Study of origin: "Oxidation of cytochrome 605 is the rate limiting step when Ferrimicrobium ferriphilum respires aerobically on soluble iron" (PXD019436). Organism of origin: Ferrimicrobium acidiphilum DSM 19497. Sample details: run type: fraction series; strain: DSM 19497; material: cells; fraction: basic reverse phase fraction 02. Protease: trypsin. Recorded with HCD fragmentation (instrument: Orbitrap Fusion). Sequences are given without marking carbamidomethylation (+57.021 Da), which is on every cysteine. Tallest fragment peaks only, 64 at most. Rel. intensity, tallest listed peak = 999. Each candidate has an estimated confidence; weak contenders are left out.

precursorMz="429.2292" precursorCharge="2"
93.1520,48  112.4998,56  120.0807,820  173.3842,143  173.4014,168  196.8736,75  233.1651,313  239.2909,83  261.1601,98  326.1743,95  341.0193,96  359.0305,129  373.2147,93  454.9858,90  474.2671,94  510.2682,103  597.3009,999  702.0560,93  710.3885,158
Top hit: FLSFSTR, near certain
Mods: none; Elemental formula: C40H60N10O11; Theoretical neutral mass: 856.4443 Da; Precursor mass error: -0.5 ppm; Matched intensity: 66%; Bond coverage: 3 of 6; Protein match: 2',5' RNA ligase family (FEAC_06740, A0A0D8FWA0)
Peak identities:
597.30,y5
120.08,immonium F
233.17,a2
710.39,y6
510.27,y4
261.16,b2